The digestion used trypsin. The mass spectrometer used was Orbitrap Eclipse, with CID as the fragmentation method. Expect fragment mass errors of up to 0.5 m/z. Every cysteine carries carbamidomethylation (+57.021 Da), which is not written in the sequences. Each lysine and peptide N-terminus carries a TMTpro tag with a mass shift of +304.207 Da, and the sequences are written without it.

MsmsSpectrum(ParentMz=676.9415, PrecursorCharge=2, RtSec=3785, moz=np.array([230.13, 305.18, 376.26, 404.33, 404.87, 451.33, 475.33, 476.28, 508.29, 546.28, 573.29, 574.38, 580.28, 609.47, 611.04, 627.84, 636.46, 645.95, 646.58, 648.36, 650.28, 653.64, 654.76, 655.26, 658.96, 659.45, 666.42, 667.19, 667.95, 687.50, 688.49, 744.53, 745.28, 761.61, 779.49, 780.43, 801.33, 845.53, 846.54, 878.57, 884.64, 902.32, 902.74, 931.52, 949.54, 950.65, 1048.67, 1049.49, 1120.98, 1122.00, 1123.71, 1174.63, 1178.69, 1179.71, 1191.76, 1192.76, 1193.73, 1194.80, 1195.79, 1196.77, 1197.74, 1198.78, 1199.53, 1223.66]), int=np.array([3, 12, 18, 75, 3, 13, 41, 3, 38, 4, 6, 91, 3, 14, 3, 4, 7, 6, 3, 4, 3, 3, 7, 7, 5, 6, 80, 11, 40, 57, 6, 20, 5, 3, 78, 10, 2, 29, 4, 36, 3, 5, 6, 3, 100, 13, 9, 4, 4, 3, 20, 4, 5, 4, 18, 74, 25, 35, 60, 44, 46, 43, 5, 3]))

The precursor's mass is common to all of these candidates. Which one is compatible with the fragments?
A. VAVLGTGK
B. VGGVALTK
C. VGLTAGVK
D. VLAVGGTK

VAVLGTGK, choice A.

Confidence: 0.99
Peak labels: 451.33 y1; 508.29 y2; 609.47 y3; 666.42 y4; 779.49 y5; 878.57 y6; 949.54 y7; 404.33 b1; 475.33 b2; 574.38 b3; 687.50 b4; 744.53 b5; 845.53 b6; 648.36 y4-H2O; 761.61 y5-H2O; 931.52 y7-H2O; 884.64 b7-H2O; 376.26 a1; 659.45 a4; 667.95 parent-H2O++; 476.28 b2 isotope; 688.49 b4 isotope; 780.43 y5 isotope; 846.54 b6 isotope; 950.65 y7 isotope